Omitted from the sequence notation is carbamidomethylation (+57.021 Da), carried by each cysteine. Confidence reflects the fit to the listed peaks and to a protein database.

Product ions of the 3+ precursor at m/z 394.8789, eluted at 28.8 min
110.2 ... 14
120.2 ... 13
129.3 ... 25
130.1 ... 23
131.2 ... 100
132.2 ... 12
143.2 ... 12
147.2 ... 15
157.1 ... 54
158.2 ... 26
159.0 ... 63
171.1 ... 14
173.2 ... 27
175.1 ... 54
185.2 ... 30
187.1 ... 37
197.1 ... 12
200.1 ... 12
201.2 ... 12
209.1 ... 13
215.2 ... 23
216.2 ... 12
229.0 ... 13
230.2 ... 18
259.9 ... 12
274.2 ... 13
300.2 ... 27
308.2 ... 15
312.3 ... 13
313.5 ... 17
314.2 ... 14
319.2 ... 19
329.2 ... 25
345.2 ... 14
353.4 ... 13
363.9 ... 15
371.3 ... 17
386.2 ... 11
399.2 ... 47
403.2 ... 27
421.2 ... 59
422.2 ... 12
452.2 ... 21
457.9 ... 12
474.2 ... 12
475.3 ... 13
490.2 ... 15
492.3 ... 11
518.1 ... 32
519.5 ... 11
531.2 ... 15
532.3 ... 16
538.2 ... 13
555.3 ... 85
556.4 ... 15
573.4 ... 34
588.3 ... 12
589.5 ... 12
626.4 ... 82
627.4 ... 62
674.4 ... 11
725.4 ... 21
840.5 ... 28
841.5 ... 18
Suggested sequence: SAALDVAGVSHR - 99%
Monoisotopic mass: 1181.6153 Da; Bonds covered: 9 of 11; Neutral mass: 1181.615 Da
Annotation: 110.2 (immonium H), 131.2 (a(2)), 157.1 (y(1)-H2O or y(2)++), 159.0 (b(2)), 175.1 (y(1)), 230.2 (b(3)), 312.3 (y(2)), 399.2 (y(3)), 421.2 (y(8)++), 538.2 (y(5)-NH3), 555.3 (y(5)), 556.4 (y(5) isotope), 626.4 (y(6)), 725.4 (y(7)), 840.5 (y(8)), 841.5 (y(8) isotope)

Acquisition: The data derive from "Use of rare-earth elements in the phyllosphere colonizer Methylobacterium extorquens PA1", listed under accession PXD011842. In terms of species, the sample is from Methylorubrum extorquens PA1. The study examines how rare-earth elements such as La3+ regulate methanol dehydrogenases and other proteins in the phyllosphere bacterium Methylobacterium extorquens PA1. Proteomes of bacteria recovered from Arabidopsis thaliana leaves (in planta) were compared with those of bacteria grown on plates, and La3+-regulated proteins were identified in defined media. Conditions of this sample: strain: PA1; material: bacterial cells. The peptides come from proteins digested with trypsin. Instrument: Orbitrap Fusion; fragmentation: HCD. Fragment tolerance: 0.5 m/z.